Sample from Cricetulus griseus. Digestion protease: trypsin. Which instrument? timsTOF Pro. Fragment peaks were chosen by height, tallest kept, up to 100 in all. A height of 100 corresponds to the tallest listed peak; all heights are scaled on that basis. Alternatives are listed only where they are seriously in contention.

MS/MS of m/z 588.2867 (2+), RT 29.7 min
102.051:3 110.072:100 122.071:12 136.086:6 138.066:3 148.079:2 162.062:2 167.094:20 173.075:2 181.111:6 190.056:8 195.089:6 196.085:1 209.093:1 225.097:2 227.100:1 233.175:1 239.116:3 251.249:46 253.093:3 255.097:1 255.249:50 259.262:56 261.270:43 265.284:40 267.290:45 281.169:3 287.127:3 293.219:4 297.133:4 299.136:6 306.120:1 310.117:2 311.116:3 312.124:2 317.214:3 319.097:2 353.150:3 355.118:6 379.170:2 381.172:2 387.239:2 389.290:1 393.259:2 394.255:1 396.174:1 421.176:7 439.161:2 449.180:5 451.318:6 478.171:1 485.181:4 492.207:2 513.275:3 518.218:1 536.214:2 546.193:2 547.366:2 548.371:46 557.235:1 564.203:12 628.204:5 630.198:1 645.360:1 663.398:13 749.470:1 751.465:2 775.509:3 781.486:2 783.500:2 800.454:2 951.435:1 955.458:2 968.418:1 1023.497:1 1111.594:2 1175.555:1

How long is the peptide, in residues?
Peptide length = 7 residues.

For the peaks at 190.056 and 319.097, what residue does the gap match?
Difference 129.041, in line with glutamate (E) (residue mass 129.043).

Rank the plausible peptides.
(+42.01)-M(+15.99)EGHDPK(+304.21) (99%)

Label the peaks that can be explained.
110.07 = H immonium, 190.06 = b1, 255.10 = b2-CH4SO, 319.10 = b2, 449.18 = b4-CH4SO, 451.32 = y1, 548.37 = y2, 564.20 = b5-CH4SO, 628.20 = b5, 663.40 = y3, 800.45 = y4

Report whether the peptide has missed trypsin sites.
No site was missed.

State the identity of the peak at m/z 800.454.
Identity of m/z 800.454: y4 - the last 4 residues (HDPK), charge 1+.

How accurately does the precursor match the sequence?
theoretical_mz=588.2879; error=-2.1 ppm.

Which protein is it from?
RRM domain-containing protein (A0A8C2QJV5), residues 1 to 7; it is shared, with other genes numbering 5.